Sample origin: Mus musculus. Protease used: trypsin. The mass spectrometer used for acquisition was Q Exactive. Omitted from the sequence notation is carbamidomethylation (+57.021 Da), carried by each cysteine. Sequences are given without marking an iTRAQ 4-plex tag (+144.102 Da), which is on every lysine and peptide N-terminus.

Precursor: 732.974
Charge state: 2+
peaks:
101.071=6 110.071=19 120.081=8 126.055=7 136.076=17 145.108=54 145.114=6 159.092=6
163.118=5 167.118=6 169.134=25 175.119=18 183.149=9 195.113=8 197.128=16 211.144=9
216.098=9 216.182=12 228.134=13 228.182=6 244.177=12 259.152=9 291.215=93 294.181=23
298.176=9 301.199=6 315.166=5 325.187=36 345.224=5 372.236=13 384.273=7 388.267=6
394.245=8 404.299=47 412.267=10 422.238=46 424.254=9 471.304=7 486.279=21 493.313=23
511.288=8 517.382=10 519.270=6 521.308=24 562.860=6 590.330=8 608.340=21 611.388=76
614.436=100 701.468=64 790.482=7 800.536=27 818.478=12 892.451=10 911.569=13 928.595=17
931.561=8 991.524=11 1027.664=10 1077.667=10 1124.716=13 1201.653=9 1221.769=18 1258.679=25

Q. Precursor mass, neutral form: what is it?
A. Evaluating 2 × (m/z − 1.00728) gives 1463.933 Da.

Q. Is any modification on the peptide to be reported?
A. None.

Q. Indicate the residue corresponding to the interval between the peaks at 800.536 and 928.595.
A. The gap equals 128.059 and corresponds to glutamine (Q), which has a residue mass of 128.059.

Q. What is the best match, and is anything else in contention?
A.
- VPPVQVSPLIK (0.99)

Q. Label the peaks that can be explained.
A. y4 (614.436); y1 (291.215); y10^2 (611.388); y5 (701.468); cleaved tag (145.108); y2 (404.299); internal-PPVQ (422.238); internal-PVQ (325.187); y6 (800.536); internal-PV-CO (169.134); internal-PPVQV (521.308); internal-PPV (294.181); internal-PPVQVS (608.340); y10 (1221.769); y7 (928.595); internal-PV (197.128); y7-NH3 (911.569); y9 (1124.716); internal-VQ (228.134); a1 (216.182); b1 (244.177); y3 (517.382); y8 (1027.664); internal-PL-CO (183.149); internal-PVQV (424.254); internal-PL (211.144); internal-SPL (298.176); internal-PVQVS (511.288); internal-PP (195.113); internal-PP-CO (167.118); immonium Q (101.071); y9^2 (562.860); internal-QVS (315.166)

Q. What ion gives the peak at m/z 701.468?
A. m/z: 701.468 | Ion: y5 | Description: the last 5 residues (SPLIK), charge 1+

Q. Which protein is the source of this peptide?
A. ATP synthase F(0) complex subunit e, mitochondrial (Atp5me, Q06185), residues 2 to 12.